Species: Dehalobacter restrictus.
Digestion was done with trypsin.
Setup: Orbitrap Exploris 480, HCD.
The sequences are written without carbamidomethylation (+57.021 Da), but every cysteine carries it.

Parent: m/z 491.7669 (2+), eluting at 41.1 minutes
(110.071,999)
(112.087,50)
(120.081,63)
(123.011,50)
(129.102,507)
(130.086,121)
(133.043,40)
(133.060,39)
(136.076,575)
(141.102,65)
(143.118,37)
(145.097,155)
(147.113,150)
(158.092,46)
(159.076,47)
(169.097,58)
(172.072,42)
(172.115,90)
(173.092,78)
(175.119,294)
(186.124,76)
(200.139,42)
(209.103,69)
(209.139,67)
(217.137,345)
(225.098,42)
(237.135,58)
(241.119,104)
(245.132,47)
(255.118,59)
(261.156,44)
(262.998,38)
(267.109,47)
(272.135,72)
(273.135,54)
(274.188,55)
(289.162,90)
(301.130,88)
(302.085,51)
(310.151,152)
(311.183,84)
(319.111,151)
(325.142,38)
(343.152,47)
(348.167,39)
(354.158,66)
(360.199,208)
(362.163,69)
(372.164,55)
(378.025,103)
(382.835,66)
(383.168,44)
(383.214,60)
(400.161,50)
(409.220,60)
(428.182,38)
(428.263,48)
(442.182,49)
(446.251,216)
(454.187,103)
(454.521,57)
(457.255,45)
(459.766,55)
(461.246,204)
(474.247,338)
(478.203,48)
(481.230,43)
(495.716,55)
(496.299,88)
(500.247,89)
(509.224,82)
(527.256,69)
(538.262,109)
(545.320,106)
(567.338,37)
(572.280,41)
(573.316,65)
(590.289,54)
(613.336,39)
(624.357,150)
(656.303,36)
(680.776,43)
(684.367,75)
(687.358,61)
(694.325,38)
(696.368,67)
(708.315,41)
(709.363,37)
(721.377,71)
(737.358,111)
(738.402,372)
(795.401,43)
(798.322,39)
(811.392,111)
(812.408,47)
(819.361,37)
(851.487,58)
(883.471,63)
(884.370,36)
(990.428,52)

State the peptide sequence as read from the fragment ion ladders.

The precursor sits at m/z 491.7669 with charge 2+, so the neutral mass is 981.519 Da.

Series: y; read from: C-terminus; start: water plus a proton (19.018):
y1 175.119: +156.101 = R
y3 383.214: +208.095 = a gap consistent with A + H
y4 496.299: +113.085 = L/I
y5 567.338: +71.039 = A
y6 624.357: +57.019 = G
y7 738.402: +114.045 = N
y8 851.487: +113.085 = L/I
Whole peptide (MH+) minus the last y ion: 131.04 = M

The steps fix MLNGAL[208.095]R, where a mass stands for residues that they leave open. Read L as L or I.

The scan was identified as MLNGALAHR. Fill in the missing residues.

Gap 208.095 -> AH (208.096)
Peptide mass: 981.518 Da (calculated).

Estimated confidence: almost certain
Annotated peaks: {"110.071": "imm. H", "112.087": "imm. R-NH3", "158.092": "y1-NH3+", "175.119": "y1+", "217.137": "a2+", "245.132": "b2+", "383.214": "y3+", "496.299": "y4+", "567.338": "y5+", "624.357": "y6+", "721.377": "y7-NH3+", "738.402": "y7+", "851.487": "y8+"}